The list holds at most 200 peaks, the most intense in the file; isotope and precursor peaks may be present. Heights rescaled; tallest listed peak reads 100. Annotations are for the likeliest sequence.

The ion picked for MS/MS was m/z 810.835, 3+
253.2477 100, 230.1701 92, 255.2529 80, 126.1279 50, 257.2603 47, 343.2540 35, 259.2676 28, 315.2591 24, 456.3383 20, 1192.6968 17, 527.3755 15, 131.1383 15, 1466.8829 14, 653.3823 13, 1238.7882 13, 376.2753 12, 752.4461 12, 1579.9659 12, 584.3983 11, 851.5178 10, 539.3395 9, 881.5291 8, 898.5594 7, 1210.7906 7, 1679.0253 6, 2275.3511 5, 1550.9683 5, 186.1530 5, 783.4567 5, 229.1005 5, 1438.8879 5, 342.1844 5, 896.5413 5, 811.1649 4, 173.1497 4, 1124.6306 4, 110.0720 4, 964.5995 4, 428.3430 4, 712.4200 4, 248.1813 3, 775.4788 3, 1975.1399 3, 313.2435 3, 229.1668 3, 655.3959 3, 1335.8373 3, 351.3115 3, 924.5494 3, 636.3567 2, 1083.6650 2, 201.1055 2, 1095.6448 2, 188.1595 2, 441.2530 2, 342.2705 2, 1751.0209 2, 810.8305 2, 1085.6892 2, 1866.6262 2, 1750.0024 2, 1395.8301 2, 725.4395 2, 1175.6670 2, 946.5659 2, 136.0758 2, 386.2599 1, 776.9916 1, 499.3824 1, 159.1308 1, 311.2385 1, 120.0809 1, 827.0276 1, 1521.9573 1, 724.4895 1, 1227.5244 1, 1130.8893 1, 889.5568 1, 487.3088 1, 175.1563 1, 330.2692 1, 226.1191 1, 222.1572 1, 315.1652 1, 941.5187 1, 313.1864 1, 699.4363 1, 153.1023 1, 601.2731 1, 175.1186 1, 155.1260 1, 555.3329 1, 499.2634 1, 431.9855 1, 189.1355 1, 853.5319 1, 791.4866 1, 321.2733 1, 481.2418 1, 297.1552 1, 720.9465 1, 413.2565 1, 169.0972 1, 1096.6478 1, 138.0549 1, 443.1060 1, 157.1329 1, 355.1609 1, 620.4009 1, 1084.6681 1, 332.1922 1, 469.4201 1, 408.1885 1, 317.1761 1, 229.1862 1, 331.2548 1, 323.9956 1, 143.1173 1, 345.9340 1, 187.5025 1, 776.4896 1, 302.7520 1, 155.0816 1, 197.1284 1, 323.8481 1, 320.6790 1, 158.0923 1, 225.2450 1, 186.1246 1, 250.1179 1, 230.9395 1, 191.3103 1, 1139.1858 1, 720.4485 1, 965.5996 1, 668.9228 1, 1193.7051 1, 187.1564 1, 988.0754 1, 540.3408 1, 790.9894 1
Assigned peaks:
| m/z | ion |
|---|---|
| 376.2753 | y(1) +K[+229.1629] |
| 539.3395 | y(2) +Y |
| 653.3823 | y(3) +N |
| 752.4461 | y(4) +V |
| 851.5178 | y(5) +V |
| 964.5995 | y(6) +I |
| 1095.6448 | y(7) +M |
| 1192.6968 | y(8) +P |
| 775.4788 | y(9)^2 +K[+229.1629] |
| 1975.1399 | y(14) |
| 988.0754 | y(14)^2 |
| 343.2540 | b(1) +[+229.1629]-I |
| 456.3383 | b(2) +I |
| 527.3755 | b(3) +A |
| 584.3983 | b(4) +G |
| 881.5291 | b(7) +PAE |
| 1238.7882 | b(8) +K[+229.1629] |
| 1335.8373 | b(9) +P |
| 1466.8829 | b(10) +M |
| 1579.9659 | b(11) +I |
| 1679.0253 | b(12) +V |
| 889.5568 | b(13)^2 +V |
| 946.5659 | b(14)^2 +N |
| 636.3567 | y(3)-NH3 |
| 1175.6670 | y(8)-NH3 |
| 315.2591 | a(1) |
| 428.3430 | a(2) |
| 499.3824 | a(3) |
| 853.5319 | a(7) |
| 1210.7906 | a(8) |
| 1438.8879 | a(10) |
| 810.8305 | p^3 |
| 226.1191 | internal-AGP |
| 297.1552 | internal-AGPA |
| 313.1864 | internal-VVN |
| 342.1844 | internal-PMI |
| 355.1609 | internal-GPAE |
| 441.2530 | internal-PMIV |
| 655.3959 | internal-PAEK[+229.1629] |
| 136.0758 | Imm-Y |
| 230.1701 | whole tag |
| 126.1279 | reporter |
| 131.1383 | reporter |
| 540.3408 | y(2) 13C |
| 811.1649 | p^3 13C |
| 965.5996 | y(6) 13C |
| 1096.6478 | y(7) 13C |
| 1193.7051 | y(8) 13C |
Hits:
* [+229.1629]-IIAGPAEK[+229.1629]PMIVVNYK[+229.1629] | 99%
Modified residues: a TMT 6/10/11-plex tag on the N-terminus, a TMT 6/10/11-plex tag on K8 and a TMT 6/10/11-plex tag on K16 | Chemical formula: C105[13C]12H195N22[15N]3O27S | Matched intensity: 53% | Bond coverage: 13 of 15 | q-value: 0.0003

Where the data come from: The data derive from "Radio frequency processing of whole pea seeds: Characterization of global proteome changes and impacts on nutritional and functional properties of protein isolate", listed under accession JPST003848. organism=Lathyrus oleraceus subsp. oleraceus. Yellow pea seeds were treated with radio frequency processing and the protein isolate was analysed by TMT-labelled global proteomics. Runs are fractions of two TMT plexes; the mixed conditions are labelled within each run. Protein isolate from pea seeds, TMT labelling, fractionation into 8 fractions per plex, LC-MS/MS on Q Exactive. Recorded for this sample: material: seed protein isolate. The proteins underwent trypsin digestion. Spectra were acquired on Q Exactive.